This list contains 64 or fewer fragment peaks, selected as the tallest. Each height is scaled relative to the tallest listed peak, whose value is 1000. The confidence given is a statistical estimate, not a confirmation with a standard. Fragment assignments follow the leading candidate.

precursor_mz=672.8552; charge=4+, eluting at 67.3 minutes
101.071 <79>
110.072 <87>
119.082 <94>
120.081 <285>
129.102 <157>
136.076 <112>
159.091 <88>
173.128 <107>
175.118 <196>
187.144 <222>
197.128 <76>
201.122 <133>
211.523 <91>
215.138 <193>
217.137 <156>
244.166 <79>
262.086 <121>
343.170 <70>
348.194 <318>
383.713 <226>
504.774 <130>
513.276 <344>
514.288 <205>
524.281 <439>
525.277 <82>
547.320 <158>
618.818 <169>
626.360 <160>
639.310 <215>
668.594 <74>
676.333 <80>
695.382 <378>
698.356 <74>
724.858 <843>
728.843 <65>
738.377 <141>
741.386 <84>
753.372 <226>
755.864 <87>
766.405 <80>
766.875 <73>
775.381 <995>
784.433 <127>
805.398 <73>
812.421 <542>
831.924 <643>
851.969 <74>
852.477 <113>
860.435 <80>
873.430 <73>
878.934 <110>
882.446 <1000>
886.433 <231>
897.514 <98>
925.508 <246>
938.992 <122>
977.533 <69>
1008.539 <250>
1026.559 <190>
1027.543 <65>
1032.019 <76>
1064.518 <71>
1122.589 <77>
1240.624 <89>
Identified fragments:
175.118: y1 +R
524.281: y4 +FTT
639.310: y5 +D
738.377: y6 +V
618.818: y10(2+)
676.333: y11(2+) +D
724.858: y12(2+) +P
775.381: y13(2+) +T
831.924: y14(2+) +I
882.446: y15(2+) +T
938.992: y16(2+) +L
1032.019: y18(2+) +S[Formyl]A
343.170: b3 +RAD
513.276: b5 +IG
626.360: b6 +I
741.386: b7 +S[Formyl]
812.421: b8 +A
925.508: b9 +L
1026.559: b10 +T
766.875: y13-17(2+)
1008.539: b10-18
504.774: b10-18(2+)
784.433: a8
897.514: a9
668.594: parent-17(4+)
187.144: internal-LT-28
197.128: internal-LT-18
215.138: internal-LT
120.081: immonium F
514.288: b5 M+1
525.277: y4 M+1
Suggested sequence: RADIGIS[Formyl]ALTITPDRENVVDFTTR
Assignment confidence: fairly high
Other possibilities: none found
Modified residues: formylation on S7
Cleavages seen: 15 of 23
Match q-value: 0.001
Measured neutral mass: 2687.392 Da

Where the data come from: The study's record names Mus musculus and Rattus norvegicus. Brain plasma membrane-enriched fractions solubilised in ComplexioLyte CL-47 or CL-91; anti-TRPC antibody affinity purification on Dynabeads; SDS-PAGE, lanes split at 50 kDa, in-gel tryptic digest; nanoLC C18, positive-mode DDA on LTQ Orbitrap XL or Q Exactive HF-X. Experimental condition: material: brain plasma membrane-enriched fraction; genotype: TRPC1 knockout; treatment: affinity purification with anti-TRPC1 antibodies (1A+1B); extract: solubilised in ComplexioLyte CL-91. Digestion was done with trypsin.